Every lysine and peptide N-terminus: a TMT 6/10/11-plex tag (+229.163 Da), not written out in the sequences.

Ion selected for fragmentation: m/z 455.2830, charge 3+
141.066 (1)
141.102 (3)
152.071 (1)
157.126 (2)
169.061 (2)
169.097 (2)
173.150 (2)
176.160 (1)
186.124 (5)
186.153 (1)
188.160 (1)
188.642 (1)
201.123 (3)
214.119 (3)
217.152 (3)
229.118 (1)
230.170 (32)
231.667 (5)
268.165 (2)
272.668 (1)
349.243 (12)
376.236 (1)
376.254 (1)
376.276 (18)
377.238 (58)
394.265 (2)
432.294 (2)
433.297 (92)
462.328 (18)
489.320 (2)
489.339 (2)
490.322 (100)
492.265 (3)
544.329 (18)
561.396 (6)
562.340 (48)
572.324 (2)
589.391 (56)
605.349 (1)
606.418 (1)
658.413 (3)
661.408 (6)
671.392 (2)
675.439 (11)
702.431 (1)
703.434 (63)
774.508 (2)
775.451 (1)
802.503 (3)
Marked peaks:
* 376.276 = y1
* 188.642 = y1^2+
* 433.297 = y2
* 217.152 = y2^2+
* 562.340 = y3
* 661.408 = y4
* 775.451 = y5
* 377.238 = b1
* 490.322 = b2
* 589.391 = b3
* 703.434 = b4
* 802.503 = b5
* 544.329 = y3-18
* 272.668 = y3-18^2+
* 349.243 = a1
* 462.328 = a2
* 561.396 = a3
* 675.439 = a4
* 774.508 = a5
* 186.124 = VN-28 internal
* 201.123 = VE-28 internal
* 214.119 = VN internal
* 229.118 = VE internal
* 230.170 = intact tag
Peptide: FIVNVEGK
Est. probability: 0.99
PTMs: only the fixed ones; Elemental formula: C58[13C]8H108N12[15N]2O16; Error: -0.4 ppm; Bond coverage: 7 of 7; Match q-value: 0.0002; Taxon: Drosophila melanogaster; Precursor neutral mass: 1362.827 Da; Order not fixed by the main ion series: none

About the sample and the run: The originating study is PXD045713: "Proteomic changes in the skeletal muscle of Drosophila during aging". The specimen is from Drosophila melanogaster. Experimental condition: run type: fraction series; strain: w1118; material: thorax (skeletal muscle), male; mixed conditions: age 1 week and 8 weeks; fraction: 8. Protease for the digest: trypsin. MS instrument: Orbitrap Fusion | fragmentation: HCD.